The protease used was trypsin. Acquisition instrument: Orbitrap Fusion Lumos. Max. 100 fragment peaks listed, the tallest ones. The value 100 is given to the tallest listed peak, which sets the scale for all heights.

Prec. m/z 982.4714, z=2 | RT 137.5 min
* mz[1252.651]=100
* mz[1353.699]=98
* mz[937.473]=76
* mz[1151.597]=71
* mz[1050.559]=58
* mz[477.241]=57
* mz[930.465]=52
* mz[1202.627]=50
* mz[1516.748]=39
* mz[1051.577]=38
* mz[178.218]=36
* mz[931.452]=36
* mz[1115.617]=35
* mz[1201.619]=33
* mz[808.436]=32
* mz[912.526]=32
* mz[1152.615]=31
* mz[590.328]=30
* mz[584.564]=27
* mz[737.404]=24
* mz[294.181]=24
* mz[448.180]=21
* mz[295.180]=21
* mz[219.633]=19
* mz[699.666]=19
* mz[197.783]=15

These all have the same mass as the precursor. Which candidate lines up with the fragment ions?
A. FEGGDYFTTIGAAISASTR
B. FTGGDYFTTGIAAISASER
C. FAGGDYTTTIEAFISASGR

C; FAGGDYTTTIEAFISASGR. A count of matched b and y ions gives 0 for A, 0 for B and 11 for C.

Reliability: very high, 99%
Peaks accounted for: y5 477.241 | y6 +I 590.328 | y7 +F 737.404 | y8 +A 808.436 | y9 +E 937.473 | y10 +I 1050.559 | y11 +T 1151.597 | y12 +T 1252.651 | y13 +T 1353.699 | y14 +Y 1516.748 | b5 448.180